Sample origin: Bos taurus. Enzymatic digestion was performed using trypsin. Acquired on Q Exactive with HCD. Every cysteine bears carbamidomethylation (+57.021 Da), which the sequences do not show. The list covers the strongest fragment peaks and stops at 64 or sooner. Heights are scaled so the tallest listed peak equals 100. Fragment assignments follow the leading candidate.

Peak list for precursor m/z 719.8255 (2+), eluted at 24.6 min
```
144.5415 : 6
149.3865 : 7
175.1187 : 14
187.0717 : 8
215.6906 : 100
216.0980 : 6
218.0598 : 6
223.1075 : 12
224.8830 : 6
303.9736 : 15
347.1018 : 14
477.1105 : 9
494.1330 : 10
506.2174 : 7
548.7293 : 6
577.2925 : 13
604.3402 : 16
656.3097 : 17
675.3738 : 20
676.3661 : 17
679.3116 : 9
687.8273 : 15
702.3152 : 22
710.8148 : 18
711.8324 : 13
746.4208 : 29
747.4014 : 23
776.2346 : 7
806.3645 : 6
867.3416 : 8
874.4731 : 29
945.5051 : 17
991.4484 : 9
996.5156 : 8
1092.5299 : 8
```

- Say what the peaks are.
  175.1187: y1 +R, 604.3402: y6, 675.3738: y7 +A, 746.4208: y8 +A, 874.4731: y9 +Q, 945.5051: y10 +A, 1092.5299: y11 +M(+15.99), 218.0598: b2 +CG, 347.1018: b3 +E, 494.1330: b4 +M(+15.99), 687.8273: p-CH4SO^2, 710.8148: p-H2O^2

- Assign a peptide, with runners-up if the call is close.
  CGEM(+15.99)AQAASAAVTR, 99%

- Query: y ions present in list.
  y1, y6, y7, y8, y9, y10 and y11.

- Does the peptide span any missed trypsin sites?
  No missed sites.

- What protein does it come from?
  Valine--tRNA ligase (VARS1, E1BLV6), residues 683 to 696.

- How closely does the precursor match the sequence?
  The expected m/z is 719.8243, making the error +1.7 ppm.